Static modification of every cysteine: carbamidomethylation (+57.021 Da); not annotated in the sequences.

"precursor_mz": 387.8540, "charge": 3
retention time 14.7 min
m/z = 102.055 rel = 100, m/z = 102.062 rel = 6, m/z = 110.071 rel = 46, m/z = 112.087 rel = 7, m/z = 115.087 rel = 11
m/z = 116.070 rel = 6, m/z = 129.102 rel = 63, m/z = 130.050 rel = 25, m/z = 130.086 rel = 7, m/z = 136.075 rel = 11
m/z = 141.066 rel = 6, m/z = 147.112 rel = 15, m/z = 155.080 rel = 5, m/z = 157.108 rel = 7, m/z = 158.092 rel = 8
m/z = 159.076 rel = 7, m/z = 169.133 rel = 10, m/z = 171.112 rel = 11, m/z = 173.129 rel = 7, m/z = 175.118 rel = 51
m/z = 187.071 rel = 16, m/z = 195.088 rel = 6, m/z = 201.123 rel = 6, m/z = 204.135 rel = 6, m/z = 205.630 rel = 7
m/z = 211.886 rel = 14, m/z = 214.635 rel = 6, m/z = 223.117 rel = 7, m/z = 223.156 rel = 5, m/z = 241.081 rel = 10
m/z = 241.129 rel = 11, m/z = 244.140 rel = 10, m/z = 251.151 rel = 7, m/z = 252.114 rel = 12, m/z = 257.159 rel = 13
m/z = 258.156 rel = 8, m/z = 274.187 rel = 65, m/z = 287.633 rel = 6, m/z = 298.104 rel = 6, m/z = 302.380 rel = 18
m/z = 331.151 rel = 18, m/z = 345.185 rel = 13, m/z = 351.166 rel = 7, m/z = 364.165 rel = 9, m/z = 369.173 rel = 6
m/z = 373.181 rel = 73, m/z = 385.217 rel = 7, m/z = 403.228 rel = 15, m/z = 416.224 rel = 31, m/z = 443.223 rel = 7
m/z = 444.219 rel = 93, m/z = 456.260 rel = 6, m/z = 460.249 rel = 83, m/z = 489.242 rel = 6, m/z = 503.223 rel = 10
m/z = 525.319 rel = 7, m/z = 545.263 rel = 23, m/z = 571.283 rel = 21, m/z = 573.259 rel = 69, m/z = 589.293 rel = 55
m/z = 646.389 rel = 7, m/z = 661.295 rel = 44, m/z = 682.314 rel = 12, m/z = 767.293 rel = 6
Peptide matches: {"RSEAEEGEVR": 0.99}
Mods: none; Monoisotopic mass: 1160.5422 Da; Share of listed intensity explained: 61%; Bond coverage: 9 of 9; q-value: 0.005; Observed mass: 1160.540 Da; Order not fixed by the main ion series: none
Assigned peaks:
175.118  y(1)+
274.187  y(2)+
403.228  y(3)+
460.249  y(4)+
589.293  y(5)+
503.223  y(9)++
244.140  b(2)+
373.181  b(3)+
444.219  b(4)+
573.259  b(5)+
157.108  y(1)-H2O+
158.092  y(1)-NH3+
257.159  y(2)-NH3+
385.217  y(3)-H2O+
443.223  y(4)-NH3+
571.283  y(5)-H2O+
345.185  a(3)+
416.224  a(4)+
545.263  a(5)+
159.076  EG-CO internal
187.071  EG internal
102.055  imm(E)
112.087  imm(R-NH3)

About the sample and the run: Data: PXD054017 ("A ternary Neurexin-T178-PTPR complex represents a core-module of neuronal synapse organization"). The study covers Mus musculus and Rattus norvegicus. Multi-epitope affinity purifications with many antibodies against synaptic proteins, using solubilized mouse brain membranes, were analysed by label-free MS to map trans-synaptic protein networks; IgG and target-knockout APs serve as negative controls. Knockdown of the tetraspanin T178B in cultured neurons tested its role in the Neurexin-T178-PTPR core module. The sample: material: brain membrane fraction; treatment: none (input membranes); method: Q Exactive HF-X, HCD top25. Proteins were cut into peptides with trypsin. Tandem mass spectra were obtained by HCD.